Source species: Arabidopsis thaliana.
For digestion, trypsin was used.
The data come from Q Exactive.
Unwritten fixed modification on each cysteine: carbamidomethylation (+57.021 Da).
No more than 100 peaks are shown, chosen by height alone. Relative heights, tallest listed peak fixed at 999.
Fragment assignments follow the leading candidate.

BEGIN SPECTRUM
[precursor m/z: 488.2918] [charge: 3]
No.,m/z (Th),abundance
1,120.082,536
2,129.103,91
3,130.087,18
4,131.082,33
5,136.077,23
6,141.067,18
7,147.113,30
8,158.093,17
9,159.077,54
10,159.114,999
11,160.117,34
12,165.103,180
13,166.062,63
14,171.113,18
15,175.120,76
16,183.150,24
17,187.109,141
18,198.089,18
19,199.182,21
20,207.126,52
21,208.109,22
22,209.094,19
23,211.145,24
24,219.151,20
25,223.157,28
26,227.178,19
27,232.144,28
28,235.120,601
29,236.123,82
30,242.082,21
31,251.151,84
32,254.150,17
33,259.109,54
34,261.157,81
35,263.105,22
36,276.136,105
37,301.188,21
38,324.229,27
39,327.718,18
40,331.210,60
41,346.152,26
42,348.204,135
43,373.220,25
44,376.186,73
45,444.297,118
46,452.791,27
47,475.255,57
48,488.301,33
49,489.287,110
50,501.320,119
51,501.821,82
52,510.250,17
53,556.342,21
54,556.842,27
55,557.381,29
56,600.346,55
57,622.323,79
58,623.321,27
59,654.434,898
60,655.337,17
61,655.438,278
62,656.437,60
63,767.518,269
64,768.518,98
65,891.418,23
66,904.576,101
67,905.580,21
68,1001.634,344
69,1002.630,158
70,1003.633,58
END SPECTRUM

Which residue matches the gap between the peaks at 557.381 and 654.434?
Here the gap is 97.053, a match for proline (P) with its residue mass of 97.053.

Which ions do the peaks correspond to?
immonium F (120.082) | y_1-NH3 (158.093) | a_2 (159.114) | a_2 isotope (160.117) | y_1 (175.120) | int. LP-CO (183.150) | b_2 (187.109) | int. II-CO (199.182) | int. PH-CO (207.126) | int. LP (211.145) | int. HL-CO (223.157) | int. II (227.178) | y_2 (232.144) | int. PH (235.120) | int. PH isotope (236.123) | int. HL (251.151) | int. FQ (276.136) | int. LPI (324.229) | y_6^2 (327.718) | y_3 (331.210) | int. PHL (348.204) | y_4 (444.297) | y_8^2 (452.791) | y_9^2 (501.320) | y_9^2 isotope (501.821) | int. FQPH (510.250) | y_10-NH3^2 (556.842) | y_5 (557.381) | y_6 (654.434) | y_6 isotope (655.438) | y_6 2nd isotope (656.437) | y_7 (767.518) | y_7 isotope (768.518) | y_8 (904.576) | y_8 isotope (905.580) | y_9 (1001.634) | y_9 isotope (1002.630) | y_9 2nd isotope (1003.633)

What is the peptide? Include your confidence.
SVFQPHLPIIVGR
Chance of being right: 99%

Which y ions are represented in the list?
y1, y2, y3, y4, y5, y6, y7, y8 and y9.

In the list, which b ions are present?
b2.

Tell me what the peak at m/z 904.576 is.
The peak at m/z 904.576 belongs to y_8, i.e. the last 8 residues (HLPIIVGR), charge 1+.

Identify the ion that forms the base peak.
Assignment for m/z 159.114: a_2, i.e. the first 2 residues (SV), charge 1+, minus CO.